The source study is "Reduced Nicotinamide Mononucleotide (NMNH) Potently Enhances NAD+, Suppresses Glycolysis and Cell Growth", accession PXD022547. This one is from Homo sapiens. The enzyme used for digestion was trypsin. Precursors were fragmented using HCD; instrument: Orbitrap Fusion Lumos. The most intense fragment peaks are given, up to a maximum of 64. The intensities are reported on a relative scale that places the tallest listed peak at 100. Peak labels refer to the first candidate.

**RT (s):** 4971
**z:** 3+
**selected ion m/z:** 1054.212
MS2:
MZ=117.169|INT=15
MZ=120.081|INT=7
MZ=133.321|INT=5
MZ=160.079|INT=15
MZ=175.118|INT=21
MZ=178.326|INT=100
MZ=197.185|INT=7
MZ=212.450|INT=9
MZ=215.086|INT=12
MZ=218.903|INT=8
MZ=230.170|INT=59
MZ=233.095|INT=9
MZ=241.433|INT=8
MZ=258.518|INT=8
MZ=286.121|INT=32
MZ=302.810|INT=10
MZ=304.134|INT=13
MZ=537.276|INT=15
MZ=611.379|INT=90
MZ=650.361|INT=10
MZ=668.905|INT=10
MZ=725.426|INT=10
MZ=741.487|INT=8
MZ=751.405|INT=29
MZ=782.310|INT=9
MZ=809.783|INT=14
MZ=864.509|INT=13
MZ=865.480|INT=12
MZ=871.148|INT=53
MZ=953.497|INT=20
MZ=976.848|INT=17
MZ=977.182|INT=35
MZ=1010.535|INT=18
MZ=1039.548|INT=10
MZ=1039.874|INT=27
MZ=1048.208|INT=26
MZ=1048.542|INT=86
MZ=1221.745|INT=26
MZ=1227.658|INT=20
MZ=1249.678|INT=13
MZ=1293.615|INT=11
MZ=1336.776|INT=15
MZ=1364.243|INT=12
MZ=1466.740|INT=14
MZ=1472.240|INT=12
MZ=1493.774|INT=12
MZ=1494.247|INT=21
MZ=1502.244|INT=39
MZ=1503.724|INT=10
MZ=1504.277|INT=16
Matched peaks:
120.081: imm F
175.118: y1
215.086: b2-H2O
230.170: cleaved tag
233.095: b2
286.121: b3-H2O
304.134: b3
537.276: y4
611.379: y8^2+
650.361: y5
668.905: y9^2+
725.426: y10^2+
751.405: y6
864.509: y7
976.848: y22^3+
977.182: y22^3+ isotope
1010.535: y23^3+
1048.208: precursor-H2O^3+
1048.542: precursor-NH3^3+
1221.745: y8
1293.615: b10
1336.776: y9
1493.774: b23^2+
First choice: MTAMDNASK(tmt)NASEMIDK(tmt)LTLTFNR, 0.90
Modified residues: a TMT 6/10/11-plex tag on K9 and a TMT 6/10/11-plex tag on K17 | Formula: C128[13C]8H228N34[15N]2O43S3 | Explained intensity: 54% | Backbone bonds with an ion: 12 of 23 | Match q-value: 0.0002 | Order not shown by the fragments: M4-N10, A11-M14, T21-N23